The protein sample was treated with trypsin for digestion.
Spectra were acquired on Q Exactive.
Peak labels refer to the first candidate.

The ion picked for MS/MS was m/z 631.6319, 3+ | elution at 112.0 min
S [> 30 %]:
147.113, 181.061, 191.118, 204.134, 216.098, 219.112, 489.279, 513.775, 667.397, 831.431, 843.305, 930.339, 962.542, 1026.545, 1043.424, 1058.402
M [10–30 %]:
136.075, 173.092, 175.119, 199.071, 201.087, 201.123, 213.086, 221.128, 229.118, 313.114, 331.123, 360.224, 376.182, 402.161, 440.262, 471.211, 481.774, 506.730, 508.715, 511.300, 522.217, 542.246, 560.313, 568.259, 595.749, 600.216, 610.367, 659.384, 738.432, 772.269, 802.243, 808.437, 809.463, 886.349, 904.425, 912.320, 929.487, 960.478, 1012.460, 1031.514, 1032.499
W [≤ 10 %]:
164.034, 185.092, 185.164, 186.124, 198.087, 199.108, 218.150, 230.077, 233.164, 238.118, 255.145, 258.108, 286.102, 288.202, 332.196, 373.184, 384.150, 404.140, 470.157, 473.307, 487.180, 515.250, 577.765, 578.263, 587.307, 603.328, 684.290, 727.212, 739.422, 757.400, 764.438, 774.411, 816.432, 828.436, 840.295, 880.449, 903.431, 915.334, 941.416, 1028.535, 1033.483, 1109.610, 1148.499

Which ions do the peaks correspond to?
y1 at 147.11 | b2-H2O at 198.09 | b2-NH3 at 199.07 | y2-NH3 at 201.12 | b2 at 216.10 | y2 at 218.15 | b3-NH3 at 286.10 | y4 at 360.22 | y5 at 473.31 | y10-CH4SO 2+ at 481.77 | b5-NH3 at 487.18 | y10 2+ at 513.78 | y11 2+ at 587.31 | y6 at 610.37 | y7 at 757.40 | y8-CH4SO at 764.44 | y8 at 828.44 | y17 2+ at 903.43 | y9 at 929.49 | y10-CH4SO at 962.54 | y10 at 1026.55 | y11-CH4SO at 1109.61

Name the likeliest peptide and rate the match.
SQSSNDTFPTAM[Oxidation]HIAAAK
Confidence: confident, 99%

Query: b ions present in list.
b2.

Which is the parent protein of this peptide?
Fumarate hydratase, mitochondrial (fh, Q7SX99), residues 183 to 200.

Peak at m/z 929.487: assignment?
m/z 929.487 is y9: the last 9 residues (TAMHIAAAK), charge 1+.